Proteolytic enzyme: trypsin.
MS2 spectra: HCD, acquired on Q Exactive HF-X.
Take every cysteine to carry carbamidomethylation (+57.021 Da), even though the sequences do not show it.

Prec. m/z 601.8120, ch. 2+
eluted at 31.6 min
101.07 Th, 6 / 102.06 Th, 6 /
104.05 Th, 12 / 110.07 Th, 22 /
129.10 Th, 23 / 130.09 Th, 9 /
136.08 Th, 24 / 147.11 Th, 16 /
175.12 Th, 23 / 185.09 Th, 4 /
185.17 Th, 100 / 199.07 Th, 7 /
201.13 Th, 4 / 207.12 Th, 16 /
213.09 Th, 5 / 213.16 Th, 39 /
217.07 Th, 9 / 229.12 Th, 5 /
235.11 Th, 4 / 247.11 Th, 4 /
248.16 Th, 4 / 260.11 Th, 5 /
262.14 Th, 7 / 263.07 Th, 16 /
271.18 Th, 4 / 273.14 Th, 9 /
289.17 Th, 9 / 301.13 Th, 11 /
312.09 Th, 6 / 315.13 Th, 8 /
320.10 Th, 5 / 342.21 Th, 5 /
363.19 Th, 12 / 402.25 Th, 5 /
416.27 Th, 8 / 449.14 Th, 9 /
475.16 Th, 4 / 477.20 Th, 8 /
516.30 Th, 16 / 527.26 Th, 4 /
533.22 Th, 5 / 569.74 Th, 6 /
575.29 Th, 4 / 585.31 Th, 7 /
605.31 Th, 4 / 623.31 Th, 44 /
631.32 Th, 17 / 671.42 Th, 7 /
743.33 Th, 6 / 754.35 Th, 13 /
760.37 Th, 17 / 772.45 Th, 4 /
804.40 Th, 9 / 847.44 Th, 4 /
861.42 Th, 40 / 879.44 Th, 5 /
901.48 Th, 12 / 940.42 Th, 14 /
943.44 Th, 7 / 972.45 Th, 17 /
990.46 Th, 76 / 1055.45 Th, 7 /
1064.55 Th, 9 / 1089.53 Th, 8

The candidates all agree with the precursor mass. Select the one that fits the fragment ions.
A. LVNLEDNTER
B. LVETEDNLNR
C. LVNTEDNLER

Answer: B

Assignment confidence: 99%
Assigned peaks: 102.06 imm. E, 175.12 y1, 185.17 a2, 201.13 int. VE-CO, 213.16 b2, 229.12 int. VE, 289.17 y2, 342.21 b3, 402.25 y3, 516.30 y4, 631.32 y5, 760.37 y6, 861.42 y7, 972.45 y8-H2O, 990.46 y8, 1089.53 y9
Probable second peptide in the scan: M[Oxidation]DGEMPYTDK, charge 2, m/z 601.75; its peaks: 147.11 y1, 262.14 y2, 263.07 b2, 320.10 b3, 363.19 y3, 449.14 b4, 623.31 y5, 754.35 y6, 940.42 y8, 1055.45 y9